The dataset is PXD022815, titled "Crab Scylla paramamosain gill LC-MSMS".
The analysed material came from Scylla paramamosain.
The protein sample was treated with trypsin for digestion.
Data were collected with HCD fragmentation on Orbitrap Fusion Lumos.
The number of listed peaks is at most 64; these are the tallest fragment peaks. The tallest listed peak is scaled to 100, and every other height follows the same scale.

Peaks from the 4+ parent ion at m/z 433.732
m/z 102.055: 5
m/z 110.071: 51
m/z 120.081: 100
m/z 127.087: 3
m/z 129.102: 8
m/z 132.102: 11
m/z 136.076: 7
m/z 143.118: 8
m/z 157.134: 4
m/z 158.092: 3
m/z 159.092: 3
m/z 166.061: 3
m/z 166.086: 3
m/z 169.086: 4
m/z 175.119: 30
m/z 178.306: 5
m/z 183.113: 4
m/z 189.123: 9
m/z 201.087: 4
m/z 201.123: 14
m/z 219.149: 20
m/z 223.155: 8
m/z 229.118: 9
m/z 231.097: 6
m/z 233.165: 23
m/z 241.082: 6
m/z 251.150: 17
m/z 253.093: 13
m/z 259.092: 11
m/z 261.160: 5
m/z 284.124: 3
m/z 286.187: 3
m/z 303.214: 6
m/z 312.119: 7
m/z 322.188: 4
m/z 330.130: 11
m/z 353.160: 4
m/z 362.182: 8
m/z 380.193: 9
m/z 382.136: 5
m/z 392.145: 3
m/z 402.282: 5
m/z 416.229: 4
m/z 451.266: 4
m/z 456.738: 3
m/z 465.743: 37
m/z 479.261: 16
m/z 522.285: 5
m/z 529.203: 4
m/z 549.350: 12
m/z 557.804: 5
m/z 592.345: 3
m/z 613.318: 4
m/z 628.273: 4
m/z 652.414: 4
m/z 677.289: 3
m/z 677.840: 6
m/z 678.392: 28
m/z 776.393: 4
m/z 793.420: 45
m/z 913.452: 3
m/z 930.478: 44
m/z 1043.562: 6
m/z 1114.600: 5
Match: LFVEEAIHDEFVKR (prob. 99%)
Molecular formula: C80H122N20O23
Calculated mass: 1730.8992 Da
Matched intensity: 78%
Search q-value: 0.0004
Protein: formyltetrahydrofolate dehydrogenase (O3P69_018098, A0AAW0THQ8)
Position in protein: 764-777
Protein's organism: Scylla paramamosain
Neutral mass: 1730.899 Da
Order not shown by the fragments: L1-F2, V3-E5
Marked peaks: 175.119 y1; 303.214 y2; 402.282 y3; 549.350 y4; 678.392 y5; 793.420 y6; 930.478 y7; 465.743 y7²⁺; 1043.562 y8; 522.285 y8²⁺; 1114.600 y9; 557.804 y9²⁺; 261.160 b2; 158.092 y1-NH3; 286.187 y2-NH3; 776.393 y6-NH3; 913.452 y7-NH3; 456.738 y7-H2O²⁺; 613.318 y10-H2O²⁺; 677.840 y11-H2O²⁺; 233.165 a2; 201.087 int EA; 201.123 int VE-CO; 223.155 int IH-CO; 229.118 int VE; 231.097 int EE-CO; 241.082 int EE-H2O; 251.150 int IH; 253.093 int HD; 259.092 int EE; 312.119 int EEA-H2O; 322.188 int AIH; 330.130 int EEA; 382.136 int HDE; 392.145 int DEF; 529.203 int HDEF; 102.055 Imm-E; 110.071 Imm-H; 120.081 Imm-F